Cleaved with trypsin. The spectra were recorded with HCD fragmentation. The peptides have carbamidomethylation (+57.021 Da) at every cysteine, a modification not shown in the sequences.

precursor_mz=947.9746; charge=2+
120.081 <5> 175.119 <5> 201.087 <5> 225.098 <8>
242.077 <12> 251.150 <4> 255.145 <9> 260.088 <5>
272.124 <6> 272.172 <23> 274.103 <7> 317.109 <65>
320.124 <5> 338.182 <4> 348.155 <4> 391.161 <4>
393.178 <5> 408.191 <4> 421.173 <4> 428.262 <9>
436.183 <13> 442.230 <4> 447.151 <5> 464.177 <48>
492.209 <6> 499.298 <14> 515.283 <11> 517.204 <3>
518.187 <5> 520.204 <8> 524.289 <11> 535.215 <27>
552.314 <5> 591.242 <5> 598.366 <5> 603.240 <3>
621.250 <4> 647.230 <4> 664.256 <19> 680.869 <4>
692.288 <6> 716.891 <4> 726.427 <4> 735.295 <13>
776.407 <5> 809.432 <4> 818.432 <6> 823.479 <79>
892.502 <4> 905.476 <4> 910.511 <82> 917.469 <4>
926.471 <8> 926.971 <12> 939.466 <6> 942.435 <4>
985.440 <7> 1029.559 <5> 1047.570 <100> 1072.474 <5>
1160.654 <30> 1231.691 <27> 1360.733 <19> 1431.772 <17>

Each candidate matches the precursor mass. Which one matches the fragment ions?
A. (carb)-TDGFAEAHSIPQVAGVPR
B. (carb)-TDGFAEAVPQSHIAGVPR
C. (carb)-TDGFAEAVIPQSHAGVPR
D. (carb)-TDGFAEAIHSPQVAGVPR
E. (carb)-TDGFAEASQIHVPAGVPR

Answer: D

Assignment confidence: 0.99
Matched peaks: 175.12: y1, 272.17: y2, 428.26: y4, 499.30: y5, 598.37: y6, 726.43: y7, 823.48: y8, 910.51: y9, 1047.57: y10, 524.29: y10++, 1160.65: y11, 1231.69: y12, 1360.73: y13, 680.87: y13++, 1431.77: y14, 818.43: y16++, 260.09: b2, 317.11: b3, 464.18: b4, 535.22: b5, 664.26: b6, 735.30: b7, 985.44: b9, 1072.47: b10, 255.15: y2-NH3, 892.50: y9-H2O, 1029.56: y10-H2O, 515.28: y10-H2O++, 809.43: y16-H2O++, 242.08: b2-H2O, 517.20: b5-H2O, 436.18: a4, 939.47: prec-NH3++, 201.09: internal AE, 225.10: internal HS, 251.15: internal IH, 272.12: internal AEA, 320.12: internal DGF, 338.18: internal IHS, 348.16: internal FAE, 391.16: internal DGFA, 552.31: internal PQVAGV, 120.08: imm F